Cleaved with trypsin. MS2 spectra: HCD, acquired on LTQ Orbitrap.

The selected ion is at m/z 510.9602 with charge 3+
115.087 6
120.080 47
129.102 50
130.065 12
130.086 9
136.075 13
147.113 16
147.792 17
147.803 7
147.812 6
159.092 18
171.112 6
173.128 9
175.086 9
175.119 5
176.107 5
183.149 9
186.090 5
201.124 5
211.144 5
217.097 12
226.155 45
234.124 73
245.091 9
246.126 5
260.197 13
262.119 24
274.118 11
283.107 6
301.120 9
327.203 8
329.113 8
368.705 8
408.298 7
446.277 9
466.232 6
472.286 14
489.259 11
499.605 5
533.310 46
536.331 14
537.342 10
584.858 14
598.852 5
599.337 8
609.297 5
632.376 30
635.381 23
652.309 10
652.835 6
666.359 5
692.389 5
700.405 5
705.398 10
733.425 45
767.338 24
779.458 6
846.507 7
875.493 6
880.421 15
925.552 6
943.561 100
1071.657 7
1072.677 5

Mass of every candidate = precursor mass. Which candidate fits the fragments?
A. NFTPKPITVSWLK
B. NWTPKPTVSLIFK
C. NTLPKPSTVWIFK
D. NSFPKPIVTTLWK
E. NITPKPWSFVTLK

Answer: A

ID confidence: firm, 99%
Fragment annotation: Imm-F = 120.080; y1-H2O = 129.102; y1-NH3 = 130.086; y1 = 147.113; Imm-W = 159.092; internal TV-CO = 173.128; internal PI-CO = 183.149; internal TV = 201.124; internal PI = 211.144; internal PK = 226.155; a2 = 234.124; b2-NH3 = 245.091; internal SW-CO = 246.126; y2 = 260.197; b2 = 262.119; internal SW = 274.118; internal TPK = 327.203; y3 = 446.277; y8²⁺ = 472.286; y4 = 533.310; y9²⁺ = 536.331; internal PKPIT = 537.342; y10²⁺ = 584.858; y5 = 632.376; y11²⁺ = 635.381; y12-NH3²⁺ = 700.405; y6 = 733.425; y7 = 846.507; y8-H2O = 925.552; y8 = 943.561; y9 = 1071.657